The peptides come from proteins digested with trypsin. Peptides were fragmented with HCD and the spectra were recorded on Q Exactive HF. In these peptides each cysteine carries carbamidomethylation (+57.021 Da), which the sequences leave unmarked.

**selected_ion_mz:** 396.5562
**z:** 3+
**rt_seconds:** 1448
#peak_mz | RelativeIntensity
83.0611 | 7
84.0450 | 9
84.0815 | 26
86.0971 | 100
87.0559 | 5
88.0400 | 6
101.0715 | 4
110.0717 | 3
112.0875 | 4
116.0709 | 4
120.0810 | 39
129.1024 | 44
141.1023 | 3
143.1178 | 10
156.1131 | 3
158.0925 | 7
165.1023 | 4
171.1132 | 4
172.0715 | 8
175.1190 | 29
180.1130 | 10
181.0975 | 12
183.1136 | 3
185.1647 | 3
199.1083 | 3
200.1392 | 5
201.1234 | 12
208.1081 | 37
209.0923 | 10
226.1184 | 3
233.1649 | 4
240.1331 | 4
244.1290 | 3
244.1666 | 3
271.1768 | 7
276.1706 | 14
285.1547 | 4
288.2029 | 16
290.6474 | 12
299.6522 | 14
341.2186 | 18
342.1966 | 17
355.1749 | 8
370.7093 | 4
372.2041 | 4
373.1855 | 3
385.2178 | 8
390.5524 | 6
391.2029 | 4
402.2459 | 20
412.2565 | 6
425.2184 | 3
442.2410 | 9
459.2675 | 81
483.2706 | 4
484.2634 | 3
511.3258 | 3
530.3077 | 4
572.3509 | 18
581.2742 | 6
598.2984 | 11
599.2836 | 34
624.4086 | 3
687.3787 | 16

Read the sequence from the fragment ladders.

Charge 3+ and m/z 396.5562 put the neutral mass of the precursor at 1186.647 Da.

From the C-terminus, the y series, with water plus one proton (19.018) as its origin:
y1 175.1190: +156.1012 = R
y2 288.2029: +113.0839 = L/I
y3 402.2459: +114.0430 = N
y4 459.2675: +57.0216 = G
y5 572.3509: +113.0834 = L/I
y6 687.3787: +115.0278 = D
From the last y ion up to MH+: 500.28 = a gap, left open

b series read N-terminus first; origin at a proton (1.007):
b2 226.1184: +225.1111 = a gap that fits P + Q (order open)
b3 373.1855: +147.0671 = F

Between the cleavages of b 373.1855 and y 687.3787, by the precursor mass: 128.10 = K

So far the sequence reads (225.1111 Da)FKDLGNLR, with masses in place of the unread parts. L = Leu or Ile.

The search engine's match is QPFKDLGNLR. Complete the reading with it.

The gap of 225.1111 is QP, calculated 225.111.
The whole peptide comes to 1186.646 Da, against 1186.647 measured.

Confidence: 0.99
Interpreted peaks:
immonium Q-NH3	84.0450
immonium K-NH3	84.0815
immonium L/I	86.0971
immonium N	87.0559
immonium D	88.0400
a(1)	101.0715
immonium R-NH3	112.0875
immonium F	120.0810
internal LG-CO	143.1178
y(1)-NH3	158.0925
internal LG	171.1132
internal GN	172.0715
y(1)	175.1190
b(2)-H2O	208.1081
b(2)-NH3	209.0923
b(2)	226.1184
internal KD	244.1290
y(2)-NH3	271.1768
internal FK	276.1706
internal LGN	285.1547
y(2)	288.2029
b(5)-H2O²⁺	299.6522
b(3)-H2O	355.1749
b(3)	373.1855
y(3)-NH3	385.2178
p-H2O³⁺	390.5524
y(3)	402.2459
y(4)-NH3	442.2410
y(4)	459.2675
b(4)-H2O	483.2706
y(5)	572.3509
b(5)-H2O	598.2984
b(5)-NH3	599.2836
y(6)	687.3787